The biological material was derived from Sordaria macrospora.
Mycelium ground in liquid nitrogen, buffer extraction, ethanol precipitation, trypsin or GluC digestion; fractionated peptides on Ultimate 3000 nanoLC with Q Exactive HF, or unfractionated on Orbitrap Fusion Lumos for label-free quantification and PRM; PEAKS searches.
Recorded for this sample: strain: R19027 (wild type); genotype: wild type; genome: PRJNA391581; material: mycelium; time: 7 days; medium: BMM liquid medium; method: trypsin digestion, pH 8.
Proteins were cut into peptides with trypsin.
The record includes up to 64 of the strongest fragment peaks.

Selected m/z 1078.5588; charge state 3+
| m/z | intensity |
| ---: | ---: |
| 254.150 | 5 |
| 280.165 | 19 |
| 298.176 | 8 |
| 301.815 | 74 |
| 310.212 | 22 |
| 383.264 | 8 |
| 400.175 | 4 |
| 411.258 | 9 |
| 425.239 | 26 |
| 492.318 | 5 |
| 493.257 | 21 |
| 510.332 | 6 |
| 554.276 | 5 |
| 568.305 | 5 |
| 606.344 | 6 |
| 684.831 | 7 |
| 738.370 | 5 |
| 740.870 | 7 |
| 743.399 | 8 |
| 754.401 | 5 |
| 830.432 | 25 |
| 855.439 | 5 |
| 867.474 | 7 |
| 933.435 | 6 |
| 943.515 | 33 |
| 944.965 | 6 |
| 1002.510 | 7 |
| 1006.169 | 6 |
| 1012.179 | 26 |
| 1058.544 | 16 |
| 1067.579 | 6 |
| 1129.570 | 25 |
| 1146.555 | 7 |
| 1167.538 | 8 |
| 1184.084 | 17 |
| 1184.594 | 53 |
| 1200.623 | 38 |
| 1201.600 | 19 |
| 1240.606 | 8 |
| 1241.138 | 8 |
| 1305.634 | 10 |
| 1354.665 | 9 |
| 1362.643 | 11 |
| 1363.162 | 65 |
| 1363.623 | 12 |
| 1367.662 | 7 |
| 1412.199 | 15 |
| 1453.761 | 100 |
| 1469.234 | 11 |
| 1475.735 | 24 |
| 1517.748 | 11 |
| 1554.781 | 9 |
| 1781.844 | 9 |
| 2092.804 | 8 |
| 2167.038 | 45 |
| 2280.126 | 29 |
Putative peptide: LSPLVDELSLYDVVNTPGVAADLSHISSTAK, carrying a sodium ion in place of a proton (+21.982 Da) at an undetermined site
Confidence: 0.90
Other candidates: none in contention
Protein: Malate dehydrogenase (SMACR_07106, A0A8S8ZPP0) | Residues: 23-53 | Organism: Sordaria macrospora | Precursor neutral mass: 3232.655 Da
Ions assigned: {"254.15": "int. PGV", "280.17": "b3-H2O+", "298.18": "b3+", "310.21": "int. PLV", "383.26": "a4+", "411.26": "b4+", "425.24": "int. PLVD", "492.32": "b5-H2O+", "493.26": "y5+", "510.33": "b5+", "554.28": "int. PLVDE", "606.34": "y6+", "743.40": "y7+", "754.40": "b7+", "830.43": "y8+", "867.47": "b8+", "943.52": "y9+", "1002.51": "y20++", "1058.54": "y10+", "1067.58": "b10+", "1129.57": "y11+", "1184.08": "y23++", "1200.62": "y12+", "1240.61": "y24++", "1305.63": "b25-H2O++", "1362.64": "y26++", "1367.66": "b12+", "1412.20": "y27++", "1453.76": "y15+", "1554.78": "y16+", "2167.04": "y21+", "2280.13": "y22+"}